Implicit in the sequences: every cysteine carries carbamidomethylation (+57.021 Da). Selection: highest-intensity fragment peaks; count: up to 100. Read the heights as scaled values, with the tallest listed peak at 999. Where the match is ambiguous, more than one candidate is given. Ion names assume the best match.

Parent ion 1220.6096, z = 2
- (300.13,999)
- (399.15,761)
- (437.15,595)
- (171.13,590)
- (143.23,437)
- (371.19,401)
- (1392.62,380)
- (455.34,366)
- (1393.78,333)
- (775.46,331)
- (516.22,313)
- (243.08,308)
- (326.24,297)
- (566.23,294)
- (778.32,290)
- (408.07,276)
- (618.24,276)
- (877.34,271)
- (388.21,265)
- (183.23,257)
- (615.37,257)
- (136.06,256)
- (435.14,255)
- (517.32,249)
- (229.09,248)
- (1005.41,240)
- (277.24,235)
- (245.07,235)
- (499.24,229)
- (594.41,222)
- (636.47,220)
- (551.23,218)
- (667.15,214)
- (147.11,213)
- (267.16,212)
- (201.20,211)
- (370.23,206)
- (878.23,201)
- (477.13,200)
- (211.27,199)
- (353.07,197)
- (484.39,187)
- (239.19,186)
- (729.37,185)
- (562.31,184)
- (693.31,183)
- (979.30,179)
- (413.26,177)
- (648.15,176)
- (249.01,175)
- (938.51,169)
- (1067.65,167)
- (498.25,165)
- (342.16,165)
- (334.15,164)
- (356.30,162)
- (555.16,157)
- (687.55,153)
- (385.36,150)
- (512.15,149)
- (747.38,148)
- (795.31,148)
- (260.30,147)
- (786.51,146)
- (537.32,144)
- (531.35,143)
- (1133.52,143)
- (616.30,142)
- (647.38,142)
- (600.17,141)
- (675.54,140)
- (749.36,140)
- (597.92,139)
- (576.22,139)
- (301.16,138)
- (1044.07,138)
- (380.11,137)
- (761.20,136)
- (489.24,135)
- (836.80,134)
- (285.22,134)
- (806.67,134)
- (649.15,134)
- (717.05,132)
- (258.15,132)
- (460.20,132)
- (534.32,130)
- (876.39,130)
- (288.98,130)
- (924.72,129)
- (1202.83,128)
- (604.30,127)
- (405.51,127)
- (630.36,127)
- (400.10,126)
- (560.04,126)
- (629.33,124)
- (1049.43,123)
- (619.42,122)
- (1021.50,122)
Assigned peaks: 136.06 Imm-Y, 143.23 a2+, 147.11 y1+, 171.13 b2+, 260.30 y2+, 300.13 b3+, 370.23 y3-H2O+, 371.19 a4+ or y3-NH3+, 388.21 y3+, 399.15 b4+, 400.10 b4+ iso1, 498.25 y4-H2O+, 499.24 y4-NH3+, 512.15 b5+, 516.22 y4+, 615.37 y5+, 647.38 a6+, 775.46 y6+, 778.32 a7+, 938.51 y7+, 1021.50 y16++, 1049.43 y8-H2O+, 1392.62 y11+, 1393.78 y11+ iso1
First choice: GLEVIYMIEPIDEYCVQQLK
Confidence: near certain, 99%
Mods: only the fixed ones
Elemental formula: C110H174N24O34S2
Calculated mass: 2439.2066 Da
Backbone bonds with an ion: 12 of 19
Protein's organism: Homo sapiens
Measured neutral mass: 2439.205 Da
Termini: one end was not made by the enzyme
Order not shown by the fragments: G1-L2, Y6-E9, P10-E13

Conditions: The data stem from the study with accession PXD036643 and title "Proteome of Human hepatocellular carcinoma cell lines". Sample from Homo sapiens. The sample: run type: fraction series; strain: HCCLM3; material: cultured cells; health: hepatocellular carcinoma; medium: DMEM with 10% fetal bovine serum; extract: whole-cell lysate tryptic peptides, high-pH reversed-phase fractionated; fraction: 5. Cleaved with trypsin. Instrument: Q Exactive HF; fragmentation: HCD. The fragment scans are low resolution (about ±0.5 m/z).